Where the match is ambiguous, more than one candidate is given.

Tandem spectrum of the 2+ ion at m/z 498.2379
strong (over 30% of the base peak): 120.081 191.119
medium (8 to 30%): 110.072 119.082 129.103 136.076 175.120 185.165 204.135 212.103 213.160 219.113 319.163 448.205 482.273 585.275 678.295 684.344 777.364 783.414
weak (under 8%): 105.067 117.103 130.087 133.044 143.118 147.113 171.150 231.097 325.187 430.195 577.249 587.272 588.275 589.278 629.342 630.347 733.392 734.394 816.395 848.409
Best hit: FAVTEEDGK
Estimated confidence: 99%
Runners-up: none
PTMs: none | Formula: C43H66N10O17 | Calculated monoisotopic mass: 994.4607 Da | Error: +0.5 ppm | Explained intensity: 53% | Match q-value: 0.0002 | Organism: Neurospora crassa | Order not shown by the fragments: none
Ions assigned: 147.113 y1 +K | 204.135 y2 +G | 319.163 y3 +D | 448.205 y4 +E | 577.249 y5 +E | 678.295 y6 +T | 777.364 y7 +V | 848.409 y8 +A | 219.113 b2 +FA | 129.103 y1-H2O | 130.087 y1-NH3 | 430.195 y4-H2O | 191.119 a2 | 231.097 int. TE | 120.081 F immonium

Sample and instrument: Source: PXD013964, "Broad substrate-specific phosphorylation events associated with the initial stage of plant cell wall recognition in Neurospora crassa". Taxon: Neurospora crassa. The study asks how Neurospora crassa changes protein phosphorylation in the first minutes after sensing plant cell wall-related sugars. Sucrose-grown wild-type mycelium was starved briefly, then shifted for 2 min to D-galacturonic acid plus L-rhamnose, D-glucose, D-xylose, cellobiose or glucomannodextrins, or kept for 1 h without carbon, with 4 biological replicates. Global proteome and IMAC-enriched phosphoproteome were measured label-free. Sample conditions: strain: FGSC 2489; genotype: wild type; medium: Vogel's salts, pre-grown on 2% sucrose; treatment: cellobiose; dose: 0.5%; time: 2 minute. The proteins underwent trypsin digestion. Measurements were performed with Q Exactive as the instrument.